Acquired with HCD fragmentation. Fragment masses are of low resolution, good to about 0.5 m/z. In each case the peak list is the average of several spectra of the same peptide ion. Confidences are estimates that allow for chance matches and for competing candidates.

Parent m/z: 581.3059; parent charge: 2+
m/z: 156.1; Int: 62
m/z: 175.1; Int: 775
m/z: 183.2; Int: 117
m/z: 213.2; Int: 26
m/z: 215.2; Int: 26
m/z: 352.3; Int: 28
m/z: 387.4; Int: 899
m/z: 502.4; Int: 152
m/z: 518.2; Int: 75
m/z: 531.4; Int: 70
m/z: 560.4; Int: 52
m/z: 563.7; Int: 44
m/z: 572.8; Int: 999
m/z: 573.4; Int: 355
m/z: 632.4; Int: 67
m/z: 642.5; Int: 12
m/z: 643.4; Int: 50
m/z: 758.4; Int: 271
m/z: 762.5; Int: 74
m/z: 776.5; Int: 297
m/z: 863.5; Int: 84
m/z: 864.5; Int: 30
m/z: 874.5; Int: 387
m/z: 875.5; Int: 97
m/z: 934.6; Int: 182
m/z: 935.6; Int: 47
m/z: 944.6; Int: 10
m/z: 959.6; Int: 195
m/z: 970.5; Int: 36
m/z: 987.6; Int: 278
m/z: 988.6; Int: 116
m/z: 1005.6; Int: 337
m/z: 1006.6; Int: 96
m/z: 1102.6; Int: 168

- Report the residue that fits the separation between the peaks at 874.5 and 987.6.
  The peaks are 113.1 apart, matching leucine or isoleucine (L/I) with residue mass 113.1.

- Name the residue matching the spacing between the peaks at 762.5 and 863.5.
  They sit 101.0 apart, and that matches threonine (T) (residue mass 101.0).

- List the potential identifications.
  RAATMEDVLR, 99%

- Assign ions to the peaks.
  y1 at 175.1, y3 at 387.4, y4 at 502.4, y6 at 762.5, y7 at 863.5, y8 at 934.6, y9 at 1005.6, b5 at 531.4, b8 at 874.5, b9 at 987.6, b6-H2O at 642.5, b6-NH3 at 643.4, b7-NH3 at 758.4, b9-NH3 at 970.5, a6 at 632.4, a9 at 959.6, parent-H2O^2 at 572.8, y7 13C at 864.5, b8 13C at 875.5, y8 13C at 935.6, y9 13C at 1006.6

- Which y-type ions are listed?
  y1, y3, y4, y6, y7, y8 and y9.